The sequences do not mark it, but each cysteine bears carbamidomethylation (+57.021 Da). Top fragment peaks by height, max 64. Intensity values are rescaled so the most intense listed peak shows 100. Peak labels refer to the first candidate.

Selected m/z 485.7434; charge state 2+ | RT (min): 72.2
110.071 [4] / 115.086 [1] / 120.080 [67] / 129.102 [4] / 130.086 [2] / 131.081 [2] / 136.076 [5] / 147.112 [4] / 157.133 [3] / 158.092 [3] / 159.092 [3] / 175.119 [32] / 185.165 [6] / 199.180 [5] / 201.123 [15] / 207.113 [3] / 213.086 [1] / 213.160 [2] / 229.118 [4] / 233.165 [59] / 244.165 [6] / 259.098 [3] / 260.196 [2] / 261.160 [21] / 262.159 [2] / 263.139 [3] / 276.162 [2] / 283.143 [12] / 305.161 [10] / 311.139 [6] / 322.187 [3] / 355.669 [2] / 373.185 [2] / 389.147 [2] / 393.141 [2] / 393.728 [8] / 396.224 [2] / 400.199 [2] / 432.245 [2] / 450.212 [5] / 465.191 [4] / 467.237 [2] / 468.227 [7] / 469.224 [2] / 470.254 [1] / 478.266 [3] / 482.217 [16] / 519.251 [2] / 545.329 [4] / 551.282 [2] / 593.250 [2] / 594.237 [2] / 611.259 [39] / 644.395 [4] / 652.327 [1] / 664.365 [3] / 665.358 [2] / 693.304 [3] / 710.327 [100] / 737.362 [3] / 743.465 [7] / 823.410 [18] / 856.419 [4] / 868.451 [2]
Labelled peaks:
mz,ion
710.327,y5
120.080,imm. F
233.165,a2
611.259,y4
175.119,y1
261.160,b2
823.410,y6
482.217,y3
201.123,internal VE-CO
305.161,y2-NH3
185.165,internal LV-CO
229.118,internal VE
465.191,y3-NH3
322.187,y2
158.092,y1-NH3
693.304,y5-NH3
593.250,y4-H2O
213.160,internal LV
389.147,internal VEC
594.237,y4-NH3
355.669,y5 2+
Rank 1: FLVECFR
Reliability: near certain
Mods: only the fixed ones; Calculated mass: 969.4742 Da; Mass error: -2.0 ppm; Explained intensity: 74%; Bond coverage: 6 of 6; From protein: Guanine nucleotide-binding protein subunit alpha-13 (GNA13, Q14344); Location: 325-331

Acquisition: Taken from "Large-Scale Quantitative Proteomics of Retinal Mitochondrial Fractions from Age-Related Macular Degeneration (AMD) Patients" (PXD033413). Taxonomy: Homo sapiens. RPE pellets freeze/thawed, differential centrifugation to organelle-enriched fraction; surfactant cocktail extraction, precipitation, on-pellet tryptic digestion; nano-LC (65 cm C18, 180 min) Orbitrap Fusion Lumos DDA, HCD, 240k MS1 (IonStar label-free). Proteins were proteolysed with trypsin. What were the spectra measured on? Orbitrap Fusion Lumos.